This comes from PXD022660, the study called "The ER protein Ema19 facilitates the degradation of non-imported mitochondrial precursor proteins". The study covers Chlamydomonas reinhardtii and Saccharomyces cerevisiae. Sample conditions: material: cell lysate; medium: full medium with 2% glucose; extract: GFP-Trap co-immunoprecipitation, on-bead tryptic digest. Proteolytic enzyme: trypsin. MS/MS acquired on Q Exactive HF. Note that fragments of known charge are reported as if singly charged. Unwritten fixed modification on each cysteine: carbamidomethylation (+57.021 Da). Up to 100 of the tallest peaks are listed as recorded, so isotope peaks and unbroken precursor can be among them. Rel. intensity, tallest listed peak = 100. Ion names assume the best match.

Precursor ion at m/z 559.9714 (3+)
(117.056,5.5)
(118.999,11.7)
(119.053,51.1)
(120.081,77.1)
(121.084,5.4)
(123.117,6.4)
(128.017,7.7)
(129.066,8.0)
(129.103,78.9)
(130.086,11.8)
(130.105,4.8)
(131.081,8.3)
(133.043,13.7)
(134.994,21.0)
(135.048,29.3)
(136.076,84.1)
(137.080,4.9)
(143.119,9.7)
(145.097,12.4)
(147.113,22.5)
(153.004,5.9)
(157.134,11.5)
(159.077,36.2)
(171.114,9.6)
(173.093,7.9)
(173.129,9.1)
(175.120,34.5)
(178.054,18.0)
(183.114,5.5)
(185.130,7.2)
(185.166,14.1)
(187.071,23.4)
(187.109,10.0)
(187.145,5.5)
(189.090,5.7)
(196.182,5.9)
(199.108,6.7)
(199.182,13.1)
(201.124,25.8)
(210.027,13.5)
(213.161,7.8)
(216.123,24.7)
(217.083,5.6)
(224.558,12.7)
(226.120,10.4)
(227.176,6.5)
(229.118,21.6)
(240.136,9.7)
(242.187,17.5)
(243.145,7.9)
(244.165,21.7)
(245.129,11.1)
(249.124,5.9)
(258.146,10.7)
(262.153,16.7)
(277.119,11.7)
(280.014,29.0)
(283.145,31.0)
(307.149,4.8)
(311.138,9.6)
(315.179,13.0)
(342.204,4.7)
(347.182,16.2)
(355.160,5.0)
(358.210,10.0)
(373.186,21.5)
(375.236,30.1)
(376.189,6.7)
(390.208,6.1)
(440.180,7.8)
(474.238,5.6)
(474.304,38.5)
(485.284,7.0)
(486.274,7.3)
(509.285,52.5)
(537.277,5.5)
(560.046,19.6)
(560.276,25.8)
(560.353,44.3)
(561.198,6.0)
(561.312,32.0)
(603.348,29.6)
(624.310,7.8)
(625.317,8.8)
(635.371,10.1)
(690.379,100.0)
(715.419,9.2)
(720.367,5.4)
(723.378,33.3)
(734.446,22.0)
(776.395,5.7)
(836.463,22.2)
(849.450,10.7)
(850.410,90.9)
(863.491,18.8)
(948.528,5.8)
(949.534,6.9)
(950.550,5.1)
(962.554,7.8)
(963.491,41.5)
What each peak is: 120.081 imm F, 121.084 imm F isotope, 133.043 imm C(cam), 175.120 y1, 242.187 b2, 262.153 y2, 342.204 EVL internal, 358.210 b6++, 373.186 PFQ internal, 375.236 y3, 474.238 TPFQ internal, 474.304 y4, 486.274 PFQL internal, 537.277 y9-H2O++, 603.348 y5, 690.379 y6, 715.419 b6, 850.410 y7, 963.491 y8
Likeliest peptide: LKTPFQLCSEVLSR (secure, 99%)
Modifications: only the fixed ones; Calculated monoisotopic mass: 1676.8920 Da; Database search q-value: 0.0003; Protein: Putative glucokinase-2 (EMI2, Q04409); Taxon: Saccharomyces cerevisiae